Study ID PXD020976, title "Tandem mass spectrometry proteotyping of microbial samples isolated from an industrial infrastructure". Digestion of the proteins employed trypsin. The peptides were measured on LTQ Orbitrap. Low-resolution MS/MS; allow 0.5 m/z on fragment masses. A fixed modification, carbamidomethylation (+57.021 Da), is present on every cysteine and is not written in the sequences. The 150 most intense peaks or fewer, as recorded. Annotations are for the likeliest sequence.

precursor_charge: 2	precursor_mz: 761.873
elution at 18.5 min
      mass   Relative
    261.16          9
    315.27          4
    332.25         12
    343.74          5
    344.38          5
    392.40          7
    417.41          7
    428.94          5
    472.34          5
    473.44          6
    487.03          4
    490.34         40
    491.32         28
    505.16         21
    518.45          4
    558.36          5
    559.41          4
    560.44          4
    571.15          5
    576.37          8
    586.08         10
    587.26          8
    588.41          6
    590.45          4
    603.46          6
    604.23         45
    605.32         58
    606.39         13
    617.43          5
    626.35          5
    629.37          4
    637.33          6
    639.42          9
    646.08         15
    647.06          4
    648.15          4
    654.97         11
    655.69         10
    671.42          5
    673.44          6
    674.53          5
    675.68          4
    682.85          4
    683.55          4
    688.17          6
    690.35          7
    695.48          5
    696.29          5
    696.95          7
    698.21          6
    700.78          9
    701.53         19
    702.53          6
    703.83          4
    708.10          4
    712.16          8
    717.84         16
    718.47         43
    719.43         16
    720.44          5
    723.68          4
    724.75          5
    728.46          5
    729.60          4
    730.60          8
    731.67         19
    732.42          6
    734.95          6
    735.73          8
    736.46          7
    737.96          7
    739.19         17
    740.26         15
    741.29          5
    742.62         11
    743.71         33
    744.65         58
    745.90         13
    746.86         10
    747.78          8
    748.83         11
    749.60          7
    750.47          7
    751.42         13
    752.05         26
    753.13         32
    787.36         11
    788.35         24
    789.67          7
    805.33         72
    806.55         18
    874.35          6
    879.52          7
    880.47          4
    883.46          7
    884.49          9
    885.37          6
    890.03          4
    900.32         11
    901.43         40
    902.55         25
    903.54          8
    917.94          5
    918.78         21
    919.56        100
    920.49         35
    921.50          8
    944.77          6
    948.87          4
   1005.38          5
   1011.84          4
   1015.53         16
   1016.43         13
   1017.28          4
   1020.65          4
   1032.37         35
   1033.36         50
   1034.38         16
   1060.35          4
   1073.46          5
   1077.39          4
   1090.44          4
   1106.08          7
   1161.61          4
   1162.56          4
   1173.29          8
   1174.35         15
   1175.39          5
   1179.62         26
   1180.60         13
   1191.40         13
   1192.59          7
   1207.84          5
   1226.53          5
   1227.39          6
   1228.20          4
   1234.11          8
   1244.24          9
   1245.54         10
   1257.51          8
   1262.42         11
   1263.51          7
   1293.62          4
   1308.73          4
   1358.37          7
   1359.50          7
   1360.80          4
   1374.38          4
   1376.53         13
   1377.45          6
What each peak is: 919.56 -> y9 | 805.33 -> y8 or b7 | 605.32 -> y6 | 1033.36 -> b9 | 604.23 -> b5 | 718.47 -> y7 | 490.34 -> y5 | 901.43 -> b8-NH3 or y9-H2O | 1032.37 -> y10 | 920.49 -> y9 isotope | 753.13 -> p-H2O++ | 1179.62 -> y11 | 788.35 -> b7-NH3 or y8-NH3 | 719.43 -> y7 isotope | 1015.53 -> b9-H2O or y10-NH3 | 1034.38 -> b9 isotope | 1191.40 -> b11 | 1180.60 -> y11 isotope | 1376.53 -> b13 | 606.39 -> y6 isotope | 332.25 -> y3 | 1262.42 -> b12 | 787.36 -> b7-H2O or y8-H2O | 654.97 -> y12++ | 1245.54 -> b12-NH3 | 261.16 -> y2 | 576.37 -> a5 | 1263.51 -> b12 isotope | 690.35 -> a6 | 1192.59 -> b11 isotope | 1377.45 -> b13 isotope | 1073.46 -> b10-NH3 | 1162.56 -> y11-NH3 | 1090.44 -> b10 | 1308.73 -> y12 | 1161.61 -> y11-H2O
Call: VDEFLNSLDGTANK (confidence 0.99)
Elemental formula: C65H103N17O25
Theoretical neutral mass: 1521.7311 Da
Intensity explained: 46%
Backbone bonds with an ion: 11 of 13
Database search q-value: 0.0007
Measured neutral mass: 1521.731 Da